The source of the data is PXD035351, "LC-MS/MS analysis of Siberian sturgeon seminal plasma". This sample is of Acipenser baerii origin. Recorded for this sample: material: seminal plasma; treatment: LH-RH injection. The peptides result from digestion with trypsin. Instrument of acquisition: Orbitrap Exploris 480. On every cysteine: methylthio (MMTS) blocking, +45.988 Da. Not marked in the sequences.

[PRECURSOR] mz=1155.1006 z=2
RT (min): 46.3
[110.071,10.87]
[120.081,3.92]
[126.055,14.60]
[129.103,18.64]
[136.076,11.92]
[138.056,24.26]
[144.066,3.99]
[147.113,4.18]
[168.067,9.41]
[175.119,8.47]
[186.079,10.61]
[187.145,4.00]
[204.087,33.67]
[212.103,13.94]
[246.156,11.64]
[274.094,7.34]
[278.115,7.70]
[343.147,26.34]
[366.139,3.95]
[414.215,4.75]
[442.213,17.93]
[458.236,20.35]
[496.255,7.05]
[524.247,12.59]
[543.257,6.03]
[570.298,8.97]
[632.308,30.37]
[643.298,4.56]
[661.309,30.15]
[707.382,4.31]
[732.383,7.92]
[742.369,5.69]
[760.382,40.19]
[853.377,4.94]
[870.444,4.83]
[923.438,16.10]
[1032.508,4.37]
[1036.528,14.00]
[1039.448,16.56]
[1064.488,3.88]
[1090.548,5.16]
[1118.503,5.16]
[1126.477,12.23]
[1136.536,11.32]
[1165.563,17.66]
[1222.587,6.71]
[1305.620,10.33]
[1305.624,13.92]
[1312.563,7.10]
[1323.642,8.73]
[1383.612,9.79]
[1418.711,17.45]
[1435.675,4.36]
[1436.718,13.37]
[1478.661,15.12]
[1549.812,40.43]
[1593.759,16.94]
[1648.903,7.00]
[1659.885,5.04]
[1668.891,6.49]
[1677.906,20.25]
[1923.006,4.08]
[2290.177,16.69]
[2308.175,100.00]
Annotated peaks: 1549.81 b14, 760.38 b7, 632.31 y6, 661.31 b6, 343.15 internal PNM, 1677.91 b15, 442.21 internal PNMV, 1165.56 b10, 1418.71 b13-H2O, 923.44 b8, 1036.53 b9, 1305.62 b12-H2O, 1436.72 b13, 524.25 b5, 136.08 immonium Y, 110.07 immonium H, 1323.64 b12, 732.38 a7, 496.26 a5, 1648.90 y15, 1222.59 b11, 742.37 b7-H2O, 1659.89 b15-H2O, 643.30 b6-H2O, 1923.01 y17
Candidate: ALSDHHVYLEGTLLKPNMVTA
How sure: 0.99
Modified residues: none
Calculated monoisotopic mass: 2308.1886 Da
Error: -0.8 ppm
Share of listed intensity explained: 45%
Cleavages seen: 12 of 20
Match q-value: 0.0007
Peptide ends: one end was not made by the enzyme